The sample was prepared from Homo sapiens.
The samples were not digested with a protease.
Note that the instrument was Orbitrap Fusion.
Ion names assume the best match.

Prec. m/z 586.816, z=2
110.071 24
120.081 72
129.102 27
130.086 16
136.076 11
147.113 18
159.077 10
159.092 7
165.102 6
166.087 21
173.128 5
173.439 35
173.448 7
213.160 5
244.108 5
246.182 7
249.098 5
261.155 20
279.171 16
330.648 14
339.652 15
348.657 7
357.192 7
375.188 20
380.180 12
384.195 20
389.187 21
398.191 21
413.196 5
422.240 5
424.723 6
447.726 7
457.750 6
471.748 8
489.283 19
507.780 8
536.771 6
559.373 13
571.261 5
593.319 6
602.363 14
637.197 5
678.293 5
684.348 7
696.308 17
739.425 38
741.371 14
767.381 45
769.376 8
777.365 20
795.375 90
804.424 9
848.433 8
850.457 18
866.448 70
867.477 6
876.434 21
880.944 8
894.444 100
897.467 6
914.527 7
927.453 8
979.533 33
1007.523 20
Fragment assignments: 147.113 [y1 +K], 246.182 [y2 +V], 489.283 [y4 +GW], 602.363 [y5 +L], 739.425 [y6 +H], 867.477 [y7 +Q], 507.780 [y8++ +F], 159.077 [b2 +SA], 571.261 [b5 +FQH], 684.348 [b6 +L], 741.371 [b7 +G], 927.453 [b8 +W], 129.102 [y1-H2O], 130.086 [y1-NH3], 850.457 [y7-NH3], 357.192 [internal-LGW], 413.196 [internal-FQH], 110.071 [H immonium], 120.081 [F immonium], 159.092 [W immonium]
Rank 1: SAFQHLGWVK, 99%
Molecular formula: C56H81N15O13
Calculated mass: 1171.6138 Da
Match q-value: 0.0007
Taxon: Homo sapiens
Precursor neutral mass: 1171.617 Da
Order not fixed by the main ion series: S1-A2